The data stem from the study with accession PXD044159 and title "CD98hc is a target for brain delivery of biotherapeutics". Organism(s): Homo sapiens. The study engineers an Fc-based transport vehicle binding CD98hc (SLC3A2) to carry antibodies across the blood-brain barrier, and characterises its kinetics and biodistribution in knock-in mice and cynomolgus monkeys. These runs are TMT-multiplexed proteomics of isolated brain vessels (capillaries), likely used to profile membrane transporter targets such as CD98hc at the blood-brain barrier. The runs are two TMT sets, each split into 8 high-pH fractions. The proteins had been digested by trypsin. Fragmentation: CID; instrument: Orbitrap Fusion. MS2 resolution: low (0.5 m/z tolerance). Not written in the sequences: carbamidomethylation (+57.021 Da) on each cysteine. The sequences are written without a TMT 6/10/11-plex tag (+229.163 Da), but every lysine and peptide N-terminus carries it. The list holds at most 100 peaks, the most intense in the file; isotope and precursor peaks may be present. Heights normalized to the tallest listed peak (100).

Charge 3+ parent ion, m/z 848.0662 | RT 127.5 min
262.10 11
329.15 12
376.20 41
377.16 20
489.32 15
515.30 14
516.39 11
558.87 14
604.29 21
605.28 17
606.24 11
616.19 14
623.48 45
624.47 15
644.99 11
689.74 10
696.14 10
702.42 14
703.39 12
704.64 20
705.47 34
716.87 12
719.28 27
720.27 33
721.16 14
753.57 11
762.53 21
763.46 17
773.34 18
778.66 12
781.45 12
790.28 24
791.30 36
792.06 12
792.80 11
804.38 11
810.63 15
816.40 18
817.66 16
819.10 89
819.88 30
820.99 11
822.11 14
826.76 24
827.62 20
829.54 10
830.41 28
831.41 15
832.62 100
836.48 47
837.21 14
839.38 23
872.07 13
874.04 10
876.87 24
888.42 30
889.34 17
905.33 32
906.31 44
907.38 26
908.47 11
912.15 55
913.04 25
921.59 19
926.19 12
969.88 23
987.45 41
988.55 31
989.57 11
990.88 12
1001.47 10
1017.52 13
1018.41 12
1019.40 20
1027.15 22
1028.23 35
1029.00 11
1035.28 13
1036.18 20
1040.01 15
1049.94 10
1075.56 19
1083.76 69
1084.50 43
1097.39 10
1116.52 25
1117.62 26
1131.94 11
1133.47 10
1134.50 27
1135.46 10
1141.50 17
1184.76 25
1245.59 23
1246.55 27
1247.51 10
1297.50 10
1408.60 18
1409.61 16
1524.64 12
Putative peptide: VWTSGQVEEYDLDADDIN[Deamidated]SR, weak / VWTSGQ[Deamidated]VEEYDLDADDINSR, very weak
Observed mass: 2541.177 Da
Matched peaks for the leading candidate:
| m/z | ion |
|---|---|
| 262.10 | y2+ |
| 329.15 | b1+ |
| 377.16 | y3+ |
| 515.30 | b2+ |
| 605.28 | y5+ |
| 623.48 | b9++ |
| 720.27 | y6+ |
| 721.16 | y6+ 13C |
| 762.53 | b11++ |
| 773.34 | y7-H2O+ |
| 791.30 | y7+ |
| 819.10 | b12++ |
| 876.87 | b13++ |
| 888.42 | b6+ |
| 906.31 | y8+ |
| 907.38 | y8+ 13C |
| 912.15 | b14++ |
| 969.88 | b15++ |
| 987.45 | b7+ |
| 988.55 | b7+ 13C |
| 1019.40 | y9+ |
| 1027.15 | b16++ |
| 1083.76 | b17++ |
| 1116.52 | b8+ |
| 1134.50 | y10+ |
| 1135.46 | y10+ 13C |
| 1141.50 | b18++ |
| 1184.76 | b19++ |
| 1245.59 | b9+ |
| 1297.50 | y11+ |
| 1408.60 | b10+ |
| 1409.61 | b10+ 13C |